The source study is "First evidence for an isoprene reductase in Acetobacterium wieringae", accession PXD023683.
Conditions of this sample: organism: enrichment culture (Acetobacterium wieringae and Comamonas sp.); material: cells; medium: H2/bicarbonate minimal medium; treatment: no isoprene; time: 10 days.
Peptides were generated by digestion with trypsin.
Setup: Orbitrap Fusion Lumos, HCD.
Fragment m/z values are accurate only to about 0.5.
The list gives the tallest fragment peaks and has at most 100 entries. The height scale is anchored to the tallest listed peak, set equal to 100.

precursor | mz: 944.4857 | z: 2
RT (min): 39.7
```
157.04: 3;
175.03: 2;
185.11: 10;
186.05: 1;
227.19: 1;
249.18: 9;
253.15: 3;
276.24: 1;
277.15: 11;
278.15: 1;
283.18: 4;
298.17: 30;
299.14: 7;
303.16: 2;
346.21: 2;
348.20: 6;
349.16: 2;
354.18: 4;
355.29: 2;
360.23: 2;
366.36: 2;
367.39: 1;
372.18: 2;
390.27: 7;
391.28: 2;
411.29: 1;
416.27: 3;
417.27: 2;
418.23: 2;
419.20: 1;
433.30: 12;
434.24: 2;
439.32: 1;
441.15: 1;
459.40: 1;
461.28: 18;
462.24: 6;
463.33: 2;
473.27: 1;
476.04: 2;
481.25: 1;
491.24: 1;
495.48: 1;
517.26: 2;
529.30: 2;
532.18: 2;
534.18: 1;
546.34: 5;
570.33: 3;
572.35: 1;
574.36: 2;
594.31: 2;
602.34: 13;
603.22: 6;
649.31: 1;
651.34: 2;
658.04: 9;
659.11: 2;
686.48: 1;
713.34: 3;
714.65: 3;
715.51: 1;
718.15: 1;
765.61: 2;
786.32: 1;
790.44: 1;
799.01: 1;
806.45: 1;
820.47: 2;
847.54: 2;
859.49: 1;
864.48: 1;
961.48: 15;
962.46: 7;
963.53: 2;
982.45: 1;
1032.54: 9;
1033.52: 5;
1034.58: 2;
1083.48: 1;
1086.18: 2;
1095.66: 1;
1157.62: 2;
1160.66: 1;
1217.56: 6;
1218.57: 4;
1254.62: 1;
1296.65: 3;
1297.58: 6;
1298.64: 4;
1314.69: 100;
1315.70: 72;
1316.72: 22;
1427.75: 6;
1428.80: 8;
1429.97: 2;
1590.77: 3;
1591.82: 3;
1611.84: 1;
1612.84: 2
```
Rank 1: AILYIPGQAPFDYYTR
ID confidence: 99%
Precursor error: +0.1 ppm | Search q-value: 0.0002 | Residues whose order the peaks leave open: A1-I2, G7-Q8, P10-D12, Y13-T15
Fragment assignments: 1314.69 -> y11; 1315.70 -> y11 iso1; 298.17 -> b3; 461.28 -> b4; 961.48 -> y7; 602.34 -> y4; 433.30 -> a4; 185.11 -> b2; 1032.54 -> y8; 658.04 -> y11^2+; 962.46 -> y7 iso1; 1427.75 -> y12; 603.22 -> y4 iso1; 462.24 -> b4 iso1; 1297.58 -> y11-17; 1217.56 -> y10; 546.34 -> a5; 1033.52 -> y8 iso1; 1298.64 -> y11-17 iso1; 1218.57 -> y10 iso1; 1296.65 -> y11-18; 714.65 -> y12^2+; 1591.82 -> y13 iso1; 1590.77 -> y13; 175.03 -> y1; 574.36 -> b5